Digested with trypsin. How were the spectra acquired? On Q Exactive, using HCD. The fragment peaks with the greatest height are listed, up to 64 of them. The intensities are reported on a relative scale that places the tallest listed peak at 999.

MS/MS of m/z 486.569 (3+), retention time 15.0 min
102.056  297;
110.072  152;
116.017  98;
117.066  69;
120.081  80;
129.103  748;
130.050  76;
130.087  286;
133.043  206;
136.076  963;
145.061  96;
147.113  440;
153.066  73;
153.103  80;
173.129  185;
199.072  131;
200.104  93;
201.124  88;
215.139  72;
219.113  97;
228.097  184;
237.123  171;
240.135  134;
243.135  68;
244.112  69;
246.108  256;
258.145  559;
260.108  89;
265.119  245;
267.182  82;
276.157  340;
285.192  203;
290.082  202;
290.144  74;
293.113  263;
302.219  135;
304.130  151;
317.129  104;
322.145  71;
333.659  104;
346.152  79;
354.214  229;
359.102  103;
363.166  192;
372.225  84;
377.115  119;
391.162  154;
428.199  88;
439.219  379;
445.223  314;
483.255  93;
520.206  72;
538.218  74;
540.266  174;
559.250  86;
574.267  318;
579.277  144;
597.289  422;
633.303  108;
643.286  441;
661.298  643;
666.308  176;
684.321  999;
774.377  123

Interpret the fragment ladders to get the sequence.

With a charge of 3+, the precursor at m/z 486.569 amounts to 1456.685 Da as a neutral molecule.

Here is the y series, read from the C-terminus and starting from water plus a proton (19.018):
y1 147.113: +128.095 = K
y2 276.157: +129.044 = E
y3 439.219: +163.062 = Y
y4 540.266: +101.047 = T
y5 597.289: +57.023 = G
y6 684.321: +87.032 = S
MH+ exceeds the last y ion by 773.37, corresponding to residues not identified by this step

b ions in order from the N-terminus, measured from a proton (1.007):
b(n) 285.192: +284.185 = a gap, perhaps K + R
b(n) 445.223: +160.031 = C(+57.02)
b(n) 574.267: +129.044 = E
b(n) 661.298: +87.031 = S
b(n) 774.377: +113.079 = L/I

The steps fix {284.185}C[Carbamidomethyl]ESLSGTYEK, where a mass stands for residues that they leave open. Mass does not tell L from I, so L stands for either.

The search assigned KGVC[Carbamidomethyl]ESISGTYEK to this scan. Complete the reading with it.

284.185: KGV, 284.185 by calculation
Whole peptide: calculated 1456.687 Da, measured 1456.685.

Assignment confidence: very strong, 99%
Annotation:
684.321: y6
136.076: imm Y
129.103: y1-H2O
661.298: b6
258.145: y2-H2O
643.286: b6-H2O
147.113: y1
597.289: y5
439.219: y3
276.157: y2
574.267: b5
445.223: b4
102.056: imm E
130.087: y1-NH3
293.113: int. YE
246.108: int. SGT
265.119: int. TY
133.043: imm C(cam)
285.192: b3
290.082: int. C[Carbamidomethyl]E
173.129: int. SI-CO
228.097: int. SGT-H2O
666.308: y6-H2O
540.266: y4
237.123: int. TY-CO
579.277: y5-H2O
774.377: b7
377.115: int. C[Carbamidomethyl]ES
633.303: a6
317.129: int. GVC[Carbamidomethyl]
333.659: y6-H2O²⁺
359.102: int. C[Carbamidomethyl]ES-H2O
145.061: int. SG
260.108: int. VC[Carbamidomethyl]
201.124: int. SI
428.199: b4-NH3
267.182: b3-H2O
290.144: y5-H2O²⁺
322.145: b6-H2O²⁺
117.066: int. SG-CO